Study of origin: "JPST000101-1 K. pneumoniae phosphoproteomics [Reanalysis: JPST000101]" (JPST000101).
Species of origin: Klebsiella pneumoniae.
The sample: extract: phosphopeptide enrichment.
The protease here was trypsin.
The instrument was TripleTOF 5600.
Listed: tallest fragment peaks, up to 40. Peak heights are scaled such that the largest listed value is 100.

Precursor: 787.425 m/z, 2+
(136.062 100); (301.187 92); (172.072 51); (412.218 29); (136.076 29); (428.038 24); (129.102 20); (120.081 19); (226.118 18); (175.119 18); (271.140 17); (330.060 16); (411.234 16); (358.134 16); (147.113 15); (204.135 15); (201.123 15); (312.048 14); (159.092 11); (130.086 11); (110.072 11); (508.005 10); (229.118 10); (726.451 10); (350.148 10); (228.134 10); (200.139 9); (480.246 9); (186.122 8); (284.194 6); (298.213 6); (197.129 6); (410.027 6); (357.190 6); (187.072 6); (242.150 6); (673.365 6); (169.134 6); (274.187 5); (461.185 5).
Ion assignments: 129.102 is y_1-18, 130.086 is y_1-17, 136.076 is imm(Y), 147.113 is y_1, 159.092 is imm(W), 172.072 is b_2, 186.122 is y_2-18, 201.123 is VE-28 internal, 204.135 is y_2, 226.118 is QP internal, 229.118 is VE internal, 242.150 is IQ internal, 271.140 is b_3, 298.213 is ALI internal, 301.187 is y_3, 350.148 is YW internal, 357.190 is WVA internal, 411.234 is y_4-18, 412.218 is y_4-17, 726.451 is y_7
Putative peptide: GNVEYWVALIQPGK, 90%
Modified residues: none
Explained intensity: 57%
Bonds covered: 6 of 13